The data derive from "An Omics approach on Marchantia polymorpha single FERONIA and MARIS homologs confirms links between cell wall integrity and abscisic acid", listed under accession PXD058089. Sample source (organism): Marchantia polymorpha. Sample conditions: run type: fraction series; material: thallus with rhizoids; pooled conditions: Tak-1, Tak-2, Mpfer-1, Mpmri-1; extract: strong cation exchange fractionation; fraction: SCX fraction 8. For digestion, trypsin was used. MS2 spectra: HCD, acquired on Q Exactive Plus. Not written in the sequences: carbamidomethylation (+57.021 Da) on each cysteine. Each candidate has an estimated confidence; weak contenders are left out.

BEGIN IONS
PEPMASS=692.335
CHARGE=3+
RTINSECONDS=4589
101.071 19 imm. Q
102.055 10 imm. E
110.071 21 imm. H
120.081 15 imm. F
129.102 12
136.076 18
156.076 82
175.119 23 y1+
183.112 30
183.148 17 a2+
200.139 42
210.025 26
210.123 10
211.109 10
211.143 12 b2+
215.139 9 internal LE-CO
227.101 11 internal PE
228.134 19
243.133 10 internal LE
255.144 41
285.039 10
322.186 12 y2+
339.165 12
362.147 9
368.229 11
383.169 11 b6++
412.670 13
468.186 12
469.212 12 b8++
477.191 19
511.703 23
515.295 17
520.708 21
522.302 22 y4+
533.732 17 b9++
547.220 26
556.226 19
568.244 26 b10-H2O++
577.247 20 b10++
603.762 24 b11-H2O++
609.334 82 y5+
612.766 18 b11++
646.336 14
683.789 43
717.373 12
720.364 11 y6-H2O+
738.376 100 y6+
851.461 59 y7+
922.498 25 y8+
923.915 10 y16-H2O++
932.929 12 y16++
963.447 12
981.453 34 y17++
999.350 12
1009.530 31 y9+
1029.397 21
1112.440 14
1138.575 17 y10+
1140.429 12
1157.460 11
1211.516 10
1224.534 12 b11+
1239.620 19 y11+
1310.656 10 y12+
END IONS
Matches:
  LPEQCHATESALESSLFR, near certain
Modified residues: only the fixed ones
Chemical formula: C88H139N25O31S
Monoisotopic mass: 2073.9790 Da
Backbone bonds with an ion: 13 of 17
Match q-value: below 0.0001
Observed mass: 2073.983 Da